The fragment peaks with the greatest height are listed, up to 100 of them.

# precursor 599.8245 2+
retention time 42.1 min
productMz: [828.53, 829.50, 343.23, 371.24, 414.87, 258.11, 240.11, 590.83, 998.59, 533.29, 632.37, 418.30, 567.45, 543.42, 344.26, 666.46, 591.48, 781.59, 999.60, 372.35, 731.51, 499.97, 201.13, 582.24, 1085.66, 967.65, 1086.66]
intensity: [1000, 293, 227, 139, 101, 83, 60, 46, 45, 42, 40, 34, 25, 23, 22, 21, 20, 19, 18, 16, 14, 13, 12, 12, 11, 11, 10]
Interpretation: ISGLPVVDGEGR
Reliability: near certain
PTMs: none
Formula: C51H87N15O18
Theoretical neutral mass: 1197.6354 Da
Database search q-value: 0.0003
Neutral mass: 1197.634 Da
Peak assignments:
240.11,b3-H2O
258.11,b3
343.23,y3-H2O or a4
371.24,b4
372.35,b4 isotope
414.87,y8++
418.30,y4
533.29,y5
543.42,y11++
567.45,b6
590.83,prec-H2O++
632.37,y6
666.46,b7
781.59,b8
828.53,y8
829.50,y8 isotope
967.65,b10
998.59,y10
999.60,y10 isotope

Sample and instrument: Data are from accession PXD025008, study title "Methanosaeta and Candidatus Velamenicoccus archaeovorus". Sample conditions: run type: fraction series; organism: Methanosaeta and Candidatus Velamenicoccus archaeovorus (enrichment culture); material: cells; medium: methanogenic medium with limonene as carbon source; extract: 10 000 S pellet (10kS cells); fraction: gel slice 10. Digested with trypsin. Acquisition details: instrument LTQ Orbitrap Velos, fragmentation CID. Expect fragment mass errors of up to 0.5 m/z.